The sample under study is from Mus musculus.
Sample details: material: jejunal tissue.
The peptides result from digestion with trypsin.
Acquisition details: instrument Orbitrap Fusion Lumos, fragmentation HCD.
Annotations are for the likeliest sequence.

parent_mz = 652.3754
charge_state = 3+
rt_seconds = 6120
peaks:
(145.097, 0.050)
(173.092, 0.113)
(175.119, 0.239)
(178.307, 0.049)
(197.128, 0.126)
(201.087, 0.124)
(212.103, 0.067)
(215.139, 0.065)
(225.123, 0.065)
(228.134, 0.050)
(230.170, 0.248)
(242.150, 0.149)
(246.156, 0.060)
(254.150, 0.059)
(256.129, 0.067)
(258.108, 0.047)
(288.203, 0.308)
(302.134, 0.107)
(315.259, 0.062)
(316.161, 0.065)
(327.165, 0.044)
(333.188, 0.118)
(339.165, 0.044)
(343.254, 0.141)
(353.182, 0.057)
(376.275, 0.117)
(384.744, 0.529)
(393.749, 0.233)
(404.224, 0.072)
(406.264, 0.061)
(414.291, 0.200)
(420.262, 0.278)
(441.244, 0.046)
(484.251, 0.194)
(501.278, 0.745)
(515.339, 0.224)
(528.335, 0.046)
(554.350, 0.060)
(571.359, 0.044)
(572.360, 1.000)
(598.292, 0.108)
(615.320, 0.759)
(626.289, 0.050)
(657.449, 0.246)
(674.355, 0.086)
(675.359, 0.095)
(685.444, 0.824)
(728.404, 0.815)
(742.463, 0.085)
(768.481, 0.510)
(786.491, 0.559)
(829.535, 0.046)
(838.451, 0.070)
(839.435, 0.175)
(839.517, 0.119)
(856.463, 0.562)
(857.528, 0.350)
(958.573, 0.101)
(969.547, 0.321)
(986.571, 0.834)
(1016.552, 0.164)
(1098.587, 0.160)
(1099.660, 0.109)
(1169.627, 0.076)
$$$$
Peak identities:
145.097	int AT-CO
173.092	int AT
175.119	y1+
197.128	int IT-H2O
201.087	int AE
212.103	int NP
215.139	int IT
228.134	int LN
230.170	cleaved tag
242.150	int LQ
246.156	y2+
256.129	int PAS
302.134	int TAE
315.259	a1+
316.161	y3-NH3+
327.165	int PASA
333.188	y3+
343.254	b1+
404.224	y4+
414.291	b2+
484.251	y5-NH3+
501.278	y5+
515.339	b3+
554.350	b4-H2O+
572.360	b4+
598.292	y6-NH3+
615.320	y6+
657.449	a5+
685.444	b5+
728.404	y7+
768.481	b6-H2O+
786.491	b6+
829.535	a7+
838.451	y8-H2O+
839.435	y8-NH3+
839.517	b7-H2O+
856.463	y8+
857.528	b7+
958.573	a8+
969.547	y9+
986.571	b8+
1098.587	y10+
1099.660	b9+
1169.627	y11+
Putative IDs:
- (+229.16)-LATGITAELQLNPASAR, 99%
Mods: a TMT 6/10/11-plex tag on the N-terminus
Chemical formula: C82[13C]4H148N23[15N]O27
Calculated mass: 1954.1050 Da
Precursor mass error: -0.3 ppm
Share of listed intensity explained: 82%
Backbone bonds with an ion: 16 of 16
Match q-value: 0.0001
Protein: Sucrase-isomaltase, intestinal (Sis, F8VQM5)
Protein's organism: Mus musculus
Observed mass: 1954.104 Da